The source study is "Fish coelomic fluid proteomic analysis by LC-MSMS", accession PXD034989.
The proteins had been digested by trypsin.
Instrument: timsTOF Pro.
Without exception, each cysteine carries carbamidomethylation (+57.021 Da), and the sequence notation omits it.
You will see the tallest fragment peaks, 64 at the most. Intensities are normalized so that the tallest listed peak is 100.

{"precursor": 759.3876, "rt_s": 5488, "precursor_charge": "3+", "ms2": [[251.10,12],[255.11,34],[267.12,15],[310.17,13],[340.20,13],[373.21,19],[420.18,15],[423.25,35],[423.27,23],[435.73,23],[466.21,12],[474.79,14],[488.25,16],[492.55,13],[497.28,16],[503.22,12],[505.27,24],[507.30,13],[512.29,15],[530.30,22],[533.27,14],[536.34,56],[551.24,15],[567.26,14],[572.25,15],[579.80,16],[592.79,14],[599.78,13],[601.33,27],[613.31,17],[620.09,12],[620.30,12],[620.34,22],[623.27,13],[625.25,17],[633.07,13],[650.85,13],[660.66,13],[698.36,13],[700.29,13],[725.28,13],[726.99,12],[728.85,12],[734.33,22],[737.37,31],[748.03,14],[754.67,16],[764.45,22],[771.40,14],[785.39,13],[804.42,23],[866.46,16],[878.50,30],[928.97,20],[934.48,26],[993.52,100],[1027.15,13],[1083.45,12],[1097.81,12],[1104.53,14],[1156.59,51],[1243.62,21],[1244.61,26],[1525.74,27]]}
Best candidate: GQSLFSLATQSYDNDLLLYK
Est. probability: 99%
Modifications: none
Molecular formula: C103H158N24O34
Matched intensity: 38%
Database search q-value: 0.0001
Measured neutral mass: 2275.141 Da
Residues the ladder does not order: G1-F5, L7-A8, T9-Q10, D15-L16, Y19-K20
Fragment annotation: b(3)-H2O 255.11, y(2) 310.17, int(SLAT) 373.21, y(3) 423.27, a(5) 505.27, b(5) 533.27, y(4) 536.34, y(10)-H2O²⁺ 613.31, b(6) 620.30, y(6) 764.45, b(8) 804.42, y(7) 878.50, y(8) 993.52, y(9) 1156.59, y(10) 1243.62, y(13)-H2O 1525.74